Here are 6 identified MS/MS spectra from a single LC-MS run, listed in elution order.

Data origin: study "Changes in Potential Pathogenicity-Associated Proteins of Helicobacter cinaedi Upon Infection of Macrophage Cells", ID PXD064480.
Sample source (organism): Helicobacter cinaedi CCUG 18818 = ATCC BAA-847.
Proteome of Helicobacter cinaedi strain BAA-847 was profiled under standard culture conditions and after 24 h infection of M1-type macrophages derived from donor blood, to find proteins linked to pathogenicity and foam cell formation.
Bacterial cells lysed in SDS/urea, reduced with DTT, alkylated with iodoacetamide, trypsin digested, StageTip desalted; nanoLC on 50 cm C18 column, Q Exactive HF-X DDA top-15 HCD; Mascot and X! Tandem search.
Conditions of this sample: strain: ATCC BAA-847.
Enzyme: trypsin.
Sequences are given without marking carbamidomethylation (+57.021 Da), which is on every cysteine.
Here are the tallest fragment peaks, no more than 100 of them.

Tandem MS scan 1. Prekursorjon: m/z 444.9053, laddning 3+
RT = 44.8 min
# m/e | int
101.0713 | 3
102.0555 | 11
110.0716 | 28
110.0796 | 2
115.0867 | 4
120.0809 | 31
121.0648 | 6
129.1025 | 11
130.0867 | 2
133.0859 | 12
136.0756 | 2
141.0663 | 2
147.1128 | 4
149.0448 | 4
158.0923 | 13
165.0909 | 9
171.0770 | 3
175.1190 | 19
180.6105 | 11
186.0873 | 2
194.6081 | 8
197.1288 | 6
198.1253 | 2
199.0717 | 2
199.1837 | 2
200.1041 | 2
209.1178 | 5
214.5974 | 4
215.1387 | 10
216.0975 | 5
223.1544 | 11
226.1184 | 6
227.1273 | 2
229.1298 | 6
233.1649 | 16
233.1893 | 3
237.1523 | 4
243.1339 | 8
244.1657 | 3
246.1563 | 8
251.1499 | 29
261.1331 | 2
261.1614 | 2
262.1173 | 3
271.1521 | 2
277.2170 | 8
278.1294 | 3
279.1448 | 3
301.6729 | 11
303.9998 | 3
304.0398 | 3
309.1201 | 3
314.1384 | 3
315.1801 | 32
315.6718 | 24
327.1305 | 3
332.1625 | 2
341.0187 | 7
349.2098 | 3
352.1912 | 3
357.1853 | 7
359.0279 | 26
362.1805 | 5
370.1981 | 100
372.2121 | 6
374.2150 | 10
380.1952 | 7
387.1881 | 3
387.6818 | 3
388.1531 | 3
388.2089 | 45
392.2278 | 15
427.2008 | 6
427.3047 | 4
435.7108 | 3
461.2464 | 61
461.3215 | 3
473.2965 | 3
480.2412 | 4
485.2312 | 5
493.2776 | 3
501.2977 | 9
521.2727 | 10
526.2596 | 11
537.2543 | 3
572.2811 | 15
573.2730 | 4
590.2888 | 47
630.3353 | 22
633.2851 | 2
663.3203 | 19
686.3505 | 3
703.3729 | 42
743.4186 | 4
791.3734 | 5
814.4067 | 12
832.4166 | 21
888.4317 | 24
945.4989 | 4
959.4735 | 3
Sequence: HIHIELESQAR
Confidence in the match: 99%
Close rivals: n/a
Backbone bonds with an ion: 9 of 10 | Measured neutral mass: 1331.694 Da
Ions assigned: 175.1190 y1 | 246.1563 y2 | 374.2150 y3 | 461.2464 y4 | 590.2888 y5 | 703.3729 y6 | 352.1912 y6++ | 832.4166 y7 | 945.4989 y8 | 251.1499 b2 | 388.2089 b3 | 194.6081 b3++ | 501.2977 b4 | 630.3353 b5 | 315.6718 b5++ | 743.4186 b6 | 372.2121 b6++ | 158.0923 y1-NH3 | 229.1298 y2-NH3 | 357.1853 y3-NH3 | 572.2811 y5-H2O | 686.3505 y6-NH3 | 814.4067 y7-H2O | 370.1981 b3-H2O | 223.1544 a2 | 473.2965 a4 | 200.1041 int QA | 215.1387 int IE-CO | 216.0975 int SQ | 243.1339 int IE | 362.1805 int HIE-H2O | 380.1952 int HIE | 493.2776 int IHIE | 101.0713 Imm-Q | 102.0555 Imm-E | 110.0716 Imm-H
Apparently also in the isolation window: LFNAPQHSYTR, 3+, precursor 445.23. Ions: 261.1614 b2 | 526.2596 y4 | 663.3203 y5 | 791.3734 y6 | 888.4317 y7 | 959.4735 y8

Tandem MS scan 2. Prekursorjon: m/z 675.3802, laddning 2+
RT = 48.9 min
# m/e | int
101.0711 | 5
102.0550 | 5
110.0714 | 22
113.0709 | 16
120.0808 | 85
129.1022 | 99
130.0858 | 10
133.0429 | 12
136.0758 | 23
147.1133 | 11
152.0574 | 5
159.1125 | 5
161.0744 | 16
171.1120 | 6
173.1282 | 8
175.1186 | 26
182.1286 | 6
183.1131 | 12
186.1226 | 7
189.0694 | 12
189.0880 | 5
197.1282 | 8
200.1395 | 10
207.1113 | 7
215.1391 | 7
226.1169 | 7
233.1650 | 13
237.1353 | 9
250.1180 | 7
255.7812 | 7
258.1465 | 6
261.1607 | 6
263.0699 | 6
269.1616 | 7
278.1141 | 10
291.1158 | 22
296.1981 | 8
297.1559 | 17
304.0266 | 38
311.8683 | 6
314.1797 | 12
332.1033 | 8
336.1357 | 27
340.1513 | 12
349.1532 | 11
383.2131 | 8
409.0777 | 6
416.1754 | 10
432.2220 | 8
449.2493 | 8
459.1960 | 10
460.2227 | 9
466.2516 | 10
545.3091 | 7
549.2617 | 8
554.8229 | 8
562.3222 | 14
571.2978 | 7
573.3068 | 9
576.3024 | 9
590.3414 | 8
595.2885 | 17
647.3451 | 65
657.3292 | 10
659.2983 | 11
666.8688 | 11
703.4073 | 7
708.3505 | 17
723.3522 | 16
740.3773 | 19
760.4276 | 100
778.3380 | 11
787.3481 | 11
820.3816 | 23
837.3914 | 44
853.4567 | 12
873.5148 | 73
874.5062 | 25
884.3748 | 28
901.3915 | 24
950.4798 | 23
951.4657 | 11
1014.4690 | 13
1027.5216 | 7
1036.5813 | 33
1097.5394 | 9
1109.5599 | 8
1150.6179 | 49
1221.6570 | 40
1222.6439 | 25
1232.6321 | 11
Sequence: KANYILAQATTR
Confidence in the match: 99%
Close rivals: n/a
Backbone bonds with an ion: 8 of 11 | Measured neutral mass: 1348.746 Da
Ions assigned: 175.1186 y1 | 576.3024 y5 | 647.3451 y6 | 760.4276 y7 | 873.5148 y8 | 1036.5813 y9 | 1150.6179 y10 | 1221.6570 y11 | 200.1395 b2 | 314.1797 b3 | 703.4073 b6 | 182.1286 b2-H2O | 183.1131 b2-NH3 | 297.1559 b3-NH3 | 460.2227 b4-NH3 | 573.3068 b5-NH3 | 666.8688 precursor-NH3++ | 101.0711 Imm-Q | 136.0758 Imm-Y

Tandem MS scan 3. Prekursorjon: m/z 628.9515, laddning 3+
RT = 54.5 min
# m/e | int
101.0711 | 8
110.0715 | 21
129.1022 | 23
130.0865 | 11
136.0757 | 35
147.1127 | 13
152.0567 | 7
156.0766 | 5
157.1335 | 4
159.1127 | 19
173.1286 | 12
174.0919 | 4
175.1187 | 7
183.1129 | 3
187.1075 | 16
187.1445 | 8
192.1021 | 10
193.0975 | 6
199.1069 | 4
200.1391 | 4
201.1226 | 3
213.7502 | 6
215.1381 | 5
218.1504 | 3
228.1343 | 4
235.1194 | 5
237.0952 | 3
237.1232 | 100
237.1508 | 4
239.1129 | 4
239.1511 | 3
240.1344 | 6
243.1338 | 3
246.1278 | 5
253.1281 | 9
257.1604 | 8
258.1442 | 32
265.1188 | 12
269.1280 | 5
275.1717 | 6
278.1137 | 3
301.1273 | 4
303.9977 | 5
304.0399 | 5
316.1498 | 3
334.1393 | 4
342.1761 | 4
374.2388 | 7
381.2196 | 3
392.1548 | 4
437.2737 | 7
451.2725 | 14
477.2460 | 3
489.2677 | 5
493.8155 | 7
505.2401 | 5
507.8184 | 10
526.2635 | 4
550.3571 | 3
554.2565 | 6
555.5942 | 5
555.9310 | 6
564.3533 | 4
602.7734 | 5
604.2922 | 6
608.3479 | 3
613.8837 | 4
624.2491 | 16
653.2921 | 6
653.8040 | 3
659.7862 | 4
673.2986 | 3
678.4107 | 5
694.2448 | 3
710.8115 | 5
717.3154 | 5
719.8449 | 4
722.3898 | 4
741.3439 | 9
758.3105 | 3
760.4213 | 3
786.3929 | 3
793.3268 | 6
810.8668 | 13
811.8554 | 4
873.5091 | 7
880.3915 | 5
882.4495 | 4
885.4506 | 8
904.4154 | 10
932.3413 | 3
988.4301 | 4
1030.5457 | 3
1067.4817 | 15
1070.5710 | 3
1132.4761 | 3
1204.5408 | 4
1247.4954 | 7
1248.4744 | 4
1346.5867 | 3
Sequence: TYSLDTHYYHDDVQK
Confidence in the match: 99%
Close rivals: n/a
Backbone bonds with an ion: 12 of 14 | Measured neutral mass: 1883.833 Da
Ions assigned: 147.1127 y1 | 275.1717 y2 | 374.2388 y3 | 489.2677 y4 | 604.2922 y5 | 741.3439 y6 | 904.4154 y7 | 1067.4817 y8 | 1204.5408 y9 | 602.7734 y9++ | 653.2921 y10++ | 710.8115 y11++ | 810.8668 y13++ | 265.1188 b2 | 129.1022 y1-H2O | 130.0865 y1-NH3 | 257.1604 y2-H2O | 258.1442 y2-NH3 | 334.1393 b3-H2O | 237.1232 a2 | 173.1286 int SL-CO | 183.1129 int SL-H2O | 200.1391 int VQ-CO | 201.1226 int SL | 228.1343 int VQ | 239.1129 int TH | 301.1273 int HY | 316.1498 int SLD | 101.0711 Imm-Q | 110.0715 Imm-H | 136.0757 Imm-Y

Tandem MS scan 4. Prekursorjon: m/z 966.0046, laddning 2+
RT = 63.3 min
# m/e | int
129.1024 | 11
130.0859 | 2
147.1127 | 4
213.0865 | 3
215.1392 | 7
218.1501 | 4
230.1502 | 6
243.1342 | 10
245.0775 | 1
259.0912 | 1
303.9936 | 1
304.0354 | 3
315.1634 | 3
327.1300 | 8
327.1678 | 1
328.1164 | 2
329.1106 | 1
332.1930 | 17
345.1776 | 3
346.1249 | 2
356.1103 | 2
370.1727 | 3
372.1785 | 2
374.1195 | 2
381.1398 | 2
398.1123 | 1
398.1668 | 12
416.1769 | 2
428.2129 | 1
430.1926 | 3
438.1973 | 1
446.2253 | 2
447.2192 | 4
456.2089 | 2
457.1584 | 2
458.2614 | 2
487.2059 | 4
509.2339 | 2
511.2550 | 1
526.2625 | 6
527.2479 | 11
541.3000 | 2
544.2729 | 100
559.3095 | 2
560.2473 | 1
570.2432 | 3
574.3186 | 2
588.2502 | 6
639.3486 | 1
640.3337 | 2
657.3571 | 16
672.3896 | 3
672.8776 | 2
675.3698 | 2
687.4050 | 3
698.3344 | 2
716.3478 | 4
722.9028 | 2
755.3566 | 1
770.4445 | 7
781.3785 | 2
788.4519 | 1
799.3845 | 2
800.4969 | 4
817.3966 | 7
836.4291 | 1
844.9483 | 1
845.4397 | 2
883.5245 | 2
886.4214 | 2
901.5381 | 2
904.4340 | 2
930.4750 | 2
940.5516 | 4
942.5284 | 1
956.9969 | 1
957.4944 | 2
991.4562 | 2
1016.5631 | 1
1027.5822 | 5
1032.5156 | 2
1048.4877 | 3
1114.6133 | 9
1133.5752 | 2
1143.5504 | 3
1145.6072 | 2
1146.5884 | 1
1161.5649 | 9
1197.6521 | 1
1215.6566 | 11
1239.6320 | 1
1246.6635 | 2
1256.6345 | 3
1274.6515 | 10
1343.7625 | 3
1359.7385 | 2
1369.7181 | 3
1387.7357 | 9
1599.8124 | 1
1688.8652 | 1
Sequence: LEEDTKTSSGIIIPDNAK
Confidence in the match: 99%
Close rivals: n/a
Backbone bonds with an ion: 16 of 17 | Measured neutral mass: 1929.995 Da
Ions assigned: 147.1127 y1 | 218.1501 y2 | 332.1930 y3 | 447.2192 y4 | 544.2729 y5 | 657.3571 y6 | 770.4445 y7 | 883.5245 y8 | 940.5516 y9 | 1027.5822 y10 | 1114.6133 y11 | 1215.6566 y12 | 1343.7625 y13 | 672.3896 y13++ | 722.9028 y14++ | 1688.8652 y16 | 844.9483 y16++ | 243.1342 b2 | 372.1785 b3 | 487.2059 b4 | 588.2502 b5 | 716.3478 b6 | 817.3966 b7 | 904.4340 b8 | 991.4562 b9 | 1048.4877 b10 | 1161.5649 b11 | 1274.6515 b12 | 1387.7357 b13 | 1599.8124 b15 | 129.1024 y1-H2O | 130.0859 y1-NH3 | 315.1634 y3-NH3 | 430.1926 y4-NH3 | 526.2625 y5-H2O | 527.2479 y5-NH3 | 639.3486 y6-H2O | 640.3337 y6-NH3 | 1197.6521 y12-H2O | 836.4291 y16-NH3++ | 570.2432 b5-H2O | 698.3344 b6-H2O | 799.3845 b7-H2O | 886.4214 b8-H2O | 1143.5504 b11-H2O | 1256.6345 b12-H2O | 1369.7181 b13-H2O | 215.1392 a2 | 1133.5752 a11 | 1359.7385 a13 | 956.9969 precursor-H2O++ | 957.4944 precursor-NH3++ | 213.0865 int PD | 230.1502 int TK | 245.0775 int ED | 259.0912 int EE | 327.1300 int PDN | 327.1678 int DTK-H2O | 328.1164 int EDT-H2O | 345.1776 int DTK | 346.1249 int EDT | 356.1103 int EED-H2O | 374.1195 int EED | 398.1668 int PDNA | 446.2253 int DTKT

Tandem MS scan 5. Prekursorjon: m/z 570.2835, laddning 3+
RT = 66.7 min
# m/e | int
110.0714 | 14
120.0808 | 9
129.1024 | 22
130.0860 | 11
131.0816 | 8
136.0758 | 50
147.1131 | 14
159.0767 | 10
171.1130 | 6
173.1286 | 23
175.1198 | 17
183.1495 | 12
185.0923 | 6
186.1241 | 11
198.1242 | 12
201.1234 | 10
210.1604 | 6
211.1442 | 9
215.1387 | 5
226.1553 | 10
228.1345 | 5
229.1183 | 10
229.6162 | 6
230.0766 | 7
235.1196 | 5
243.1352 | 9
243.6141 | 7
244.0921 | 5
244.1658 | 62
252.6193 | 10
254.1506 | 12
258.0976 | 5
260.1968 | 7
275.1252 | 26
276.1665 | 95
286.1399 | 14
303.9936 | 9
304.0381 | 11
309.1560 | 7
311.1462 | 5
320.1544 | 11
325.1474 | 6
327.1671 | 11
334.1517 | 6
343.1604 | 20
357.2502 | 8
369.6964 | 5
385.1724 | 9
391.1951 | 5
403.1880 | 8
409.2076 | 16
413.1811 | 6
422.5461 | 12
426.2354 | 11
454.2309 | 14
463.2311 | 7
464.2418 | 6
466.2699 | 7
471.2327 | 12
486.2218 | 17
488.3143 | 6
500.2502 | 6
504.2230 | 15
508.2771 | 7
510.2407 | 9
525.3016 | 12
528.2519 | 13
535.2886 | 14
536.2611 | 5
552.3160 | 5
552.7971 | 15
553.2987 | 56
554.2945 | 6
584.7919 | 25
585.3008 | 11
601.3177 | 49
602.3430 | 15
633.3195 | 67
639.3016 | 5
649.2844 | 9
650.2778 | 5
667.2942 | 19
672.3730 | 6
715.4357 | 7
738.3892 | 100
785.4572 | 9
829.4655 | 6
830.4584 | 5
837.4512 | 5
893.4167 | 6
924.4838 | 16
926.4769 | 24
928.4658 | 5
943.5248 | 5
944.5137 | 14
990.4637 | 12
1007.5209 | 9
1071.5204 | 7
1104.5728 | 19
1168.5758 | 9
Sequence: ASIGDPPM(ox)SVPHLDTR
Confidence in the match: 95%
Close rivals: n/a
Backbone bonds with an ion: 10 of 15 | Measured neutral mass: 1707.829 Da
Ions assigned: 175.1198 y1 | 276.1665 y2 | 391.1951 y3 | 738.3892 y6 | 369.6964 y6++ | 837.4512 y7 | 924.4838 y8 | 1071.5204 y9 | 536.2611 y9++ | 1168.5758 y10 | 584.7919 y10++ | 633.3195 y11++ | 159.0767 b2 | 454.2309 y8-NH3++ | 1007.5209 y9-CH4SO | 1104.5728 y10-CH4SO | 552.7971 y10-CH4SO++ | 601.3177 y11-CH4SO++ | 254.1506 b3-H2O | 131.0816 a2 | 244.1658 a3 | 286.1399 int IGD | 463.2311 int PHLD | 528.2519 int PPM(ox)SV | 110.0714 Imm-H

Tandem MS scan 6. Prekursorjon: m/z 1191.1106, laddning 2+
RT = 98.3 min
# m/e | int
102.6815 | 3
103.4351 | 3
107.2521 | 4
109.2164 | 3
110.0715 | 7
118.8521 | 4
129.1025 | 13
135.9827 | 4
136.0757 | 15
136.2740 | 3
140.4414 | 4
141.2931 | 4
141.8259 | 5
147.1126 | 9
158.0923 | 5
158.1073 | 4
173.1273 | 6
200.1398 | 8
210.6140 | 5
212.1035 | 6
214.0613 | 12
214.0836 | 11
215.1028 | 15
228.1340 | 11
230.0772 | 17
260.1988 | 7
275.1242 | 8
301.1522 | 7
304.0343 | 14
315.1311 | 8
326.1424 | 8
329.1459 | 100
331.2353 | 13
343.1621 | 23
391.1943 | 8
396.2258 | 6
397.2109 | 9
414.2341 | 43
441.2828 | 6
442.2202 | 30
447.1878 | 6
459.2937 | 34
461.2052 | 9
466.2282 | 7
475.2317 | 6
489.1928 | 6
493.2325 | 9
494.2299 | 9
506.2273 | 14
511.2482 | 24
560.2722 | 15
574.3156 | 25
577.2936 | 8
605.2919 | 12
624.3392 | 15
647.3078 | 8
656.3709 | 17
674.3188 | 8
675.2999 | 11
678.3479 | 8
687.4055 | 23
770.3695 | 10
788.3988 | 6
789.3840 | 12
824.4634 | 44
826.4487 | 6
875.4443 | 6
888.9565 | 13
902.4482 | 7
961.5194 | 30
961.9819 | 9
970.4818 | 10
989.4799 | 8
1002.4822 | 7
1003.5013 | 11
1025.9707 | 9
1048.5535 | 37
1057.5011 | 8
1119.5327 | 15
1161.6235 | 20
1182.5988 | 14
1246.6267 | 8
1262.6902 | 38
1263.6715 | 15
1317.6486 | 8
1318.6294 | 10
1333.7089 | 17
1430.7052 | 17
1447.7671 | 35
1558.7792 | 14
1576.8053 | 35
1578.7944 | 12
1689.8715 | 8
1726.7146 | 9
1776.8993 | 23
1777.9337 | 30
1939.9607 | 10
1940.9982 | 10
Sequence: VDNLYSIENATLSHHLDQALK
Confidence in the match: 99%
Close rivals: n/a
Backbone bonds with an ion: 19 of 20 | Measured neutral mass: 2380.207 Da
Ions assigned: 147.1126 y1 | 260.1988 y2 | 331.2353 y3 | 459.2937 y4 | 574.3156 y5 | 687.4055 y6 | 824.4634 y7 | 961.5194 y8 | 1048.5535 y9 | 1161.6235 y10 | 1262.6902 y11 | 1333.7089 y12 | 1447.7671 y13 | 1576.8053 y14 | 1689.8715 y15 | 1776.8993 y16 | 888.9565 y16++ | 1939.9607 y17 | 970.4818 y17++ | 215.1028 b2 | 329.1459 b3 | 605.2919 b5 | 1119.5327 b10 | 961.9819 b17++ | 129.1025 y1-H2O | 441.2828 y4-H2O | 1558.7792 y14-H2O | 674.3188 b6-H2O | 675.2999 b6-NH3 | 770.3695 b14-H2O++ | 301.1522 a3 | 577.2936 a5 | 1182.5988 precursor-NH3++ | 200.1398 int NL-CO | 228.1340 int NL | 230.0772 int DN | 275.1242 int HH | 315.1311 int ENA | 343.1621 int DNL | 391.1943 int NLY | 493.2325 int YSIE | 506.2273 int DNLY | 110.0715 Imm-H | 136.0757 Imm-Y